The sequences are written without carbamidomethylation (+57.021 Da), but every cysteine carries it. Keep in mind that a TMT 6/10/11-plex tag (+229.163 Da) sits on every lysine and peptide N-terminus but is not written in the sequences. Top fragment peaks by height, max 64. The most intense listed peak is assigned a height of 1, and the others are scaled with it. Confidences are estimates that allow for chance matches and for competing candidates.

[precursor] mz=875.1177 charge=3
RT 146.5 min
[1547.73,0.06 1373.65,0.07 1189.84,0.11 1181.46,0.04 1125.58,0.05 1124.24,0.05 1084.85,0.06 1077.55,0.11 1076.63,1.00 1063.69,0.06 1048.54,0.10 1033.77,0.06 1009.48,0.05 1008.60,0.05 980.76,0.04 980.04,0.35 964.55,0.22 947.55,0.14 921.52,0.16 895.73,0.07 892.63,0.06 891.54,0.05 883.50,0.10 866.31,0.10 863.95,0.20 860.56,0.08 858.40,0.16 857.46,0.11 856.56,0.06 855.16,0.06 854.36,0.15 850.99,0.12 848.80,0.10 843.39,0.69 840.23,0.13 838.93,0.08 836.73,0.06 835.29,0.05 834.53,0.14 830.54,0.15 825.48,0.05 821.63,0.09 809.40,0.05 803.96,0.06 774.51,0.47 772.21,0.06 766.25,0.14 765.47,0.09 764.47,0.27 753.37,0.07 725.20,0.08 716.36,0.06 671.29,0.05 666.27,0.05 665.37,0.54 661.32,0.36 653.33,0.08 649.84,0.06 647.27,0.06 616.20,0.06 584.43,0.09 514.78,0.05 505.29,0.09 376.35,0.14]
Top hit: MTAN(deam)SVLEPGNSEVSLVCEK (80%); or none of these (20%)
Annotated peaks:
* 376.35 = y1+
* 505.29 = y2+
* 665.37 = y3+
* 666.27 = y3+ M+1
* 716.36 = b12++
* 764.47 = y4+
* 765.47 = y4+ M+1
* 774.51 = y12++
* 821.63 = b14-H2O++
* 834.53 = b6+
* 838.93 = y13++
* 860.56 = y5-NH3+
* 895.73 = y14++
* 921.52 = b16-H2O++
* 947.55 = b7+
* 964.55 = y6+
* 980.04 = b17++
* 1048.54 = a8+
* 1063.69 = y7+
* 1076.63 = b8+
* 1077.55 = b8+ M+1
* 1547.73 = y12+

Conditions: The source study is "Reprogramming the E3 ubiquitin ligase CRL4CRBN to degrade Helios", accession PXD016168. Sample source (organism): Homo sapiens. Conditions of this sample: run type: fraction series; strain: Jurkat; material: cells; health: T-cell acute lymphoblastic leukemia cell line; time: 4 hours; tmt channels: vehicle (DMSO) x3, ALV1 1 µM, ALV2 1 µM; fraction: 9. Proteolysis was carried out with trypsin. Acquisition details: instrument Orbitrap Fusion Lumos, fragmentation CID. Fragments were measured at unit resolution, so match them within 0.5 m/z.